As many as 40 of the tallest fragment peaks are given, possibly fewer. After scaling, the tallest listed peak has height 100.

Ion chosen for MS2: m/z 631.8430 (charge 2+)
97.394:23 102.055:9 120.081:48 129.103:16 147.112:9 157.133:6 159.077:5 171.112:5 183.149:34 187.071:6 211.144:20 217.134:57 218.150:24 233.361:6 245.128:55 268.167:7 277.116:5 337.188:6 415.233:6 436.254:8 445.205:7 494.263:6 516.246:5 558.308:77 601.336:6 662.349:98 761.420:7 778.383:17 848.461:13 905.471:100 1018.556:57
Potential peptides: {"FPLGSVPAFEAK": "99%"}
Calculated mass: 1261.6707 Da
Protein: Elongation factor 1-gamma (NEZAVI_LOCUS11495, A0A9P0MRW8)
Position in protein: 46-57
Annotated peaks:
m/z 905.471: y9
m/z 662.349: y6
m/z 558.308: y11²⁺
m/z 217.134: a2
m/z 1018.556: y10
m/z 245.128: b2
m/z 120.081: imm. F
m/z 183.149: internal PL-CO
m/z 218.150: y2
m/z 211.144: internal PL
m/z 129.103: y1-H2O
m/z 848.461: y8
m/z 147.112: y1
m/z 102.055: imm. E
m/z 761.420: y7
m/z 268.167: internal PLG
m/z 445.205: internal PAFE
m/z 494.263: y4
m/z 415.233: b4
m/z 601.336: b6
m/z 516.246: internal PAFEA
m/z 277.116: internal FE
m/z 171.112: internal LG

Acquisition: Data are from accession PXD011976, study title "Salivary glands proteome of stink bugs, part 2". Organism(s): Nezara viridula. Sample details: material: salivary glands; sex and stage: mature female; extract: soluble protein extract, trypsin digest. Proteins were subjected to digestion with trypsin. MS used: Q Exactive Plus.